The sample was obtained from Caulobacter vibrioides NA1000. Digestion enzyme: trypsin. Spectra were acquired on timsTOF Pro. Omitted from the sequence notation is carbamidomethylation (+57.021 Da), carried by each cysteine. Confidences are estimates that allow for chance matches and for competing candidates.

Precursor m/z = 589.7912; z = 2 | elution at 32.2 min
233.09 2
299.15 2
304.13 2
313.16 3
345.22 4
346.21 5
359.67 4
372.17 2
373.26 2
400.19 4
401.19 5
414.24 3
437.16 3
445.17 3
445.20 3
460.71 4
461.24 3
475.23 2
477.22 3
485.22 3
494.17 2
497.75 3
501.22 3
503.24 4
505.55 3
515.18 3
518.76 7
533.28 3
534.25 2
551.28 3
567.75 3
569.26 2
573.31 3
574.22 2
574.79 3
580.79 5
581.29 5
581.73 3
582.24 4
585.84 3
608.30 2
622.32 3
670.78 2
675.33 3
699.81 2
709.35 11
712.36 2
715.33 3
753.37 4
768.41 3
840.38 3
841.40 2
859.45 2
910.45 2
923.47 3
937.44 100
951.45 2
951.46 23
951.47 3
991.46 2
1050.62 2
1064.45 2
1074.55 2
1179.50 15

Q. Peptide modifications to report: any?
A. Modifications to report: none.

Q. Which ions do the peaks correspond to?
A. 346.21 y4 | 461.24 y5 +D | 608.30 y6 +F | 709.35 y7 +T | 840.38 y8 +M | 937.44 y9 +P | 518.76 y10++ +V | 460.71 y9-NH3++ | 580.79 prec-H2O++ | 581.29 prec-NH3++ | 477.22 int(PMTF)

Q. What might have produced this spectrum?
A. AAVPMTFDAAGK, probability 0.90

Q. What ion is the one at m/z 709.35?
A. The ion observed at m/z 709.35 is y7. It represents the last 7 residues (TFDAAGK), charge 1+.

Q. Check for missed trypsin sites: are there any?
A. No missed sites.

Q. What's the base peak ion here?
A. m/z 937.44 is identified as y9, representing the last 9 residues (PMTFDAAGK), charge 1+.

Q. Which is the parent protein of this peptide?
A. Vitamin B12 receptor (CCNA_01826, A0A0H3C7I0), residues 312 to 323.